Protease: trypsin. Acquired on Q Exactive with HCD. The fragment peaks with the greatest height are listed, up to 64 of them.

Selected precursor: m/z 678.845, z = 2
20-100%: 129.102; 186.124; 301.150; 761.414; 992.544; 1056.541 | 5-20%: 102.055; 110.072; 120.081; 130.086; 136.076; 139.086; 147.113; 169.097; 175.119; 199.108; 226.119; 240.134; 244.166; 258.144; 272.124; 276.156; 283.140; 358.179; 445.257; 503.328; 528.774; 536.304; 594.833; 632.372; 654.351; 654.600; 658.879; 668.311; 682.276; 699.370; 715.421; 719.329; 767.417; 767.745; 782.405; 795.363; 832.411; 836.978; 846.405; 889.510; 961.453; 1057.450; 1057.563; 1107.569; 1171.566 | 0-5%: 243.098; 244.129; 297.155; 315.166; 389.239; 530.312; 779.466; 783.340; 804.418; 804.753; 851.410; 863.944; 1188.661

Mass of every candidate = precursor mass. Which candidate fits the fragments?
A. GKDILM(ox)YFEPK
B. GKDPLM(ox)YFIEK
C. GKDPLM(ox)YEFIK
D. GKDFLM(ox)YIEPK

B - GKDPLM(ox)YFIEK. b and y ions matched to peaks: 7 for A, 11 for B, 9 for C and 7 for D.

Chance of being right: 99%
Peak assignments:
ion	m/z
y1	147.113
y2	276.156
y3	389.239
y4	536.304
y5	699.370
y6	846.405
y8	1056.541
y8++	528.774
y9	1171.566
b2	186.124
b3	301.150
y1-H2O	129.102
y1-NH3	130.086
y2-H2O	258.144
y6-CH4SO	782.405
y8-CH4SO	992.544
y9-CH4SO	1107.569
b2-NH3	169.097
b3-H2O	283.140
int(PLM(ox))	358.179
int(PLM(ox)YF)	668.311
Imm-E	102.055
Imm-F	120.081
Imm-Y	136.076